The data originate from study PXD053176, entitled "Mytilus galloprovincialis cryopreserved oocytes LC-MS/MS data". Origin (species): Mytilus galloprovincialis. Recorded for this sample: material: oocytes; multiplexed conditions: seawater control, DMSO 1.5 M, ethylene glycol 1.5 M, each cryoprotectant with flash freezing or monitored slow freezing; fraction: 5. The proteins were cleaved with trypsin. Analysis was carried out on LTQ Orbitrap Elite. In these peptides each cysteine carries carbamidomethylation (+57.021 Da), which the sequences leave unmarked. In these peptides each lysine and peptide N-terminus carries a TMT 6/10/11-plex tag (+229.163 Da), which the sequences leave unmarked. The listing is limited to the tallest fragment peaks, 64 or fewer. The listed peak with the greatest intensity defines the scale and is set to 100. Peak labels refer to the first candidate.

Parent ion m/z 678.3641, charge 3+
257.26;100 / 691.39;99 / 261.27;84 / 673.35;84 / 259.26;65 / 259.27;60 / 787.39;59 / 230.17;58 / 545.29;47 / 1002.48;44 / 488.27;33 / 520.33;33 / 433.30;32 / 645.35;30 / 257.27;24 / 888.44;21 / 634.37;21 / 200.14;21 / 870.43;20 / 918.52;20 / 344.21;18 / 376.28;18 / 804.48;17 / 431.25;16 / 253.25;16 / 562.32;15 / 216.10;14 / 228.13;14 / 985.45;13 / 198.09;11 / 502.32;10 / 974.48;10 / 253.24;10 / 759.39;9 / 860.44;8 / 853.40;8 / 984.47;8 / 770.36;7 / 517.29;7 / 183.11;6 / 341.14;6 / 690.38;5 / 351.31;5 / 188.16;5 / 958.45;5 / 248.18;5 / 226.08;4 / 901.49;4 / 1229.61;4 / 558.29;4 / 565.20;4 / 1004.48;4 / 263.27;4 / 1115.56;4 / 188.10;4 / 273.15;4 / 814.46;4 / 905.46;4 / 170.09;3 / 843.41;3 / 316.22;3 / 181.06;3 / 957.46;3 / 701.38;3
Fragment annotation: 376.28 = y1, 918.52 = y5, 344.21 = b1, 431.25 = b2, 645.35 = b4, 759.39 = b5, 1002.48 = b7, 1115.56 = b8, 901.49 = y5-NH3, 984.47 = b7-H2O, 985.45 = b7-NH3, 316.22 = a1, 502.32 = a3, 974.48 = a7, 230.17 = cleaved tag
Candidate: NSVDNDQIRDDRK
Confidence in the match: 98%
Modifications: only the fixed ones | Taxon: Mytilus galloprovincialis | Observed mass: 2032.070 Da